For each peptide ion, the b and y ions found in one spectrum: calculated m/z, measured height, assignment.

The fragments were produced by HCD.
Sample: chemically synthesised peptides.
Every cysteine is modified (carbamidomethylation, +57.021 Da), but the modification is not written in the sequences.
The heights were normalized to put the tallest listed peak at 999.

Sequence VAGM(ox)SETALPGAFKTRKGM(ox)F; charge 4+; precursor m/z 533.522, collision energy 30
166.086	50	y1
171.113	30	b2
375.170	20	b4
419.225	320	y11³⁺
515.779	10	y8²⁺
551.297	20	y9²⁺
579.808	90	y10²⁺
591.244	20	b6
628.334	999	y11²⁺
684.876	70	y12²⁺
692.292	20	b7
720.395	40	y13²⁺
755.387	20	y6
763.329	110	b8
770.919	50	y14²⁺
878.956	20	y16²⁺
883.482	10	y7

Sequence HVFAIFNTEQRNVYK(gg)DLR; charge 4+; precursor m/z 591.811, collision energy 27
175.119	60	y1
237.135	240	b2
284.666	10	b5²⁺
288.203	470	y2
303.171	30	y6³⁺
323.188	30	y4²⁺
358.200	10	b6²⁺
384.203	80	b3
403.230	100	y3
404.719	60	y5²⁺
415.221	30	b7²⁺
435.906	10	y9³⁺
455.240	609	b4
465.745	40	b8²⁺
511.275	20	y7²⁺
512.602	50	y11³⁺
530.267	30	b9²⁺
550.617	30	y12³⁺
568.324	999	b5
573.958	10	b14³⁺
589.325	70	y8²⁺
594.296	110	b10²⁺
599.639	60	y13³⁺
637.334	80	y14³⁺
645.368	270	y4
653.355	390	y9²⁺
672.346	30	b11²⁺
693.013	20	b16³⁺
715.393	270	b6
717.876	450	y10²⁺
729.368	120	b12²⁺
768.400	629	y11²⁺
778.902	80	b13²⁺
808.431	170	y5
825.421	849	y12²⁺
829.436	90	b7
898.956	260	y13²⁺
907.500	20	y6
955.498	40	y14²⁺
1021.543	20	y7

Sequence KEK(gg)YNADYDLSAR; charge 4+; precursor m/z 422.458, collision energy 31
167.098	50	y3²⁺
175.119	200	y1
223.640	30	y4²⁺
246.156	280	y2
258.145	20	b2
333.188	999	y3
389.198	30	b5²⁺
424.717	30	b6²⁺
446.272	270	y4
482.230	100	b7²⁺
500.283	50	b3
561.299	110	y5
563.762	10	b8²⁺
621.275	30	b9²⁺
663.346	70	b4
724.362	20	y6
777.389	50	b5
839.389	10	y7
848.426	50	b6
963.453	130	b7
1241.543	10	b9

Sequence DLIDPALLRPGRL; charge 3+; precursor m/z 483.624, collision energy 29
229.118	170	b2
342.202	20	b3
442.277	10	y4
496.822	999	y9²⁺
554.335	500	y10²⁺
610.877	729	y11²⁺

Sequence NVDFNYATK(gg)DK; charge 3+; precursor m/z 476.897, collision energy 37
147.113	130	y1
214.119	350	b2
262.140	310	y2
329.146	250	b3
476.214	80	b4
477.238	50	y7²⁺
504.278	460	y3
590.257	110	b5
605.325	999	y4
676.362	509	y5
753.320	50	b6
839.426	130	y6
953.469	70	y7

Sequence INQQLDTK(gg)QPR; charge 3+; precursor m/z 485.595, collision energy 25
175.119	30	y1
228.134	200	b2
272.172	529	y2
321.688	80	y4²⁺
356.193	90	b3
372.212	280	y5²⁺
400.230	390	y3
429.725	160	y6²⁺
484.251	160	b4
486.267	190	y7²⁺
550.296	100	y8²⁺
614.326	300	y9²⁺
642.368	160	y4
671.347	999	y10²⁺
712.362	60	b6
743.416	180	y5
858.443	280	y6
971.527	210	y7
1099.585	130	y8

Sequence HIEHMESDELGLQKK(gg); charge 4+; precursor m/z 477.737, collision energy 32
131.081	20	y1²⁺
251.150	100	b2
259.130	60	b4²⁺
261.156	50	y1
315.700	50	y4²⁺
324.650	50	b5²⁺
380.193	40	b3
389.171	230	b6²⁺
389.251	80	y2
432.687	110	b7²⁺
490.201	849	b8²⁺
517.252	170	b4
554.722	999	b9²⁺
611.264	90	b10²⁺
630.393	310	y4
639.775	130	b11²⁺
648.292	70	b5
687.415	110	y5
777.335	70	b6
864.367	30	b7
979.394	110	b8
1108.436	130	b9
1278.542	30	b11

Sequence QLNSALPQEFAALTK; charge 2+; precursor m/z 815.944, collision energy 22
147.113	10	y1
242.150	120	b2
248.160	50	y2
356.193	40	b3
361.245	30	y3
432.282	30	y4
443.225	40	b4
502.774	30	y9²⁺
514.262	140	b5
559.316	20	y10²⁺
627.346	270	b6
650.387	20	y6
695.372	20	y13²⁺
779.430	20	y7
907.488	10	y8
1004.541	999	y9
1117.625	230	y10
1188.662	60	y11
1275.694	60	y12
1383.727	20	b13
1389.737	100	y13

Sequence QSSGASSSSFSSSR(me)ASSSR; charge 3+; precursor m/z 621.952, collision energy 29
216.098	80	b2
303.130	10	b3
426.220	10	y8²⁺
469.736	50	y9²⁺
543.270	80	y10²⁺
586.786	180	y11²⁺
630.302	340	y12²⁺
673.818	519	y13²⁺
717.334	999	y14²⁺
752.853	180	y15²⁺
781.364	360	y16²⁺
824.880	599	y17²⁺
868.396	230	y18²⁺

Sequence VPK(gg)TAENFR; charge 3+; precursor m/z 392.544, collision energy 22
175.119	50	y1
197.128	40	b2
218.619	20	y3²⁺
270.661	10	b4²⁺
283.140	20	y4²⁺
306.179	30	b5²⁺
318.659	10	y5²⁺
322.187	130	y2
370.701	30	b6²⁺
436.230	380	y3
439.266	10	b3
490.251	120	y7²⁺
501.256	60	b8²⁺
538.778	999	y8²⁺
540.314	30	b4
565.273	220	y4
611.351	60	b5
636.310	90	y5
737.358	70	y6
740.394	30	b6

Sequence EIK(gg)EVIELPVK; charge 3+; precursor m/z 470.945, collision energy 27
147.113	90	y1
172.121	10	y3²⁺
228.663	10	y4²⁺
243.134	100	b2
246.181	30	y2
343.234	559	y3
349.726	130	y6²⁺
357.195	10	b5²⁺
456.318	360	y4
485.272	30	b3
584.850	120	y9²⁺
585.361	999	y5
614.314	40	b4
641.392	10	y10²⁺
698.445	639	y6
713.383	150	b5
797.513	90	y7
826.467	30	b6
926.556	20	y8
955.509	20	b7